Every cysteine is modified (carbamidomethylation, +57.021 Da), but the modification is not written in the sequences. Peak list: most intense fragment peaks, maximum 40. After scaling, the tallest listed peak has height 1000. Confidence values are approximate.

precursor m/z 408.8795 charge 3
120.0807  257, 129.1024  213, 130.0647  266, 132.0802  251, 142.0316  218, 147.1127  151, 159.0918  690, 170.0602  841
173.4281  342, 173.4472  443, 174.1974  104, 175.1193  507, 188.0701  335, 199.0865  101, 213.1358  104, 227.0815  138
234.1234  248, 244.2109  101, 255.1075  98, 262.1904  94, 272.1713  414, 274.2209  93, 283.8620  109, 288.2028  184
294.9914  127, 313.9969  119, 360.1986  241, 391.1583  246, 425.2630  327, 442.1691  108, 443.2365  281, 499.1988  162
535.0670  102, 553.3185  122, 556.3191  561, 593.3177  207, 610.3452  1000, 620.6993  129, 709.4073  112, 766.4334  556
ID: WGSQGVGQHLR 99%
PTMs: none; Calculated monoisotopic mass: 1223.6160 Da; Error: +0.6 ppm; Matched intensity: 38%; Protein match: X-linked retinitis pigmentosa GTPase regulator (Rpgr, A0A067XG46); Organism: Mus musculus; Residues the ladder does not order: W1-Q4
Peak identities: y1 = 175.1193, y2 = 288.2028, y3 = 425.2630, y3++ = 213.1358, y4 = 553.3185, y5 = 610.3452, y6 = 709.4073, y7 = 766.4334, y5-NH3 = 593.3177, b4-NH3 = 442.1691, b5-NH3 = 499.1988, immonium W = 159.0918

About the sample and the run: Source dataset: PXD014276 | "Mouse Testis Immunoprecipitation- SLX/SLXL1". The origin of the sample is Mus musculus. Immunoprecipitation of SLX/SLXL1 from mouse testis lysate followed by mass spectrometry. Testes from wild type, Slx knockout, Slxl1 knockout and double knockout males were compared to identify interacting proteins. The sample: material: testis lysate; treatment: SLX/SLXL1 antibody immunoprecipitation. Protein cleavage by trypsin. Ion dissociation was performed by HCD.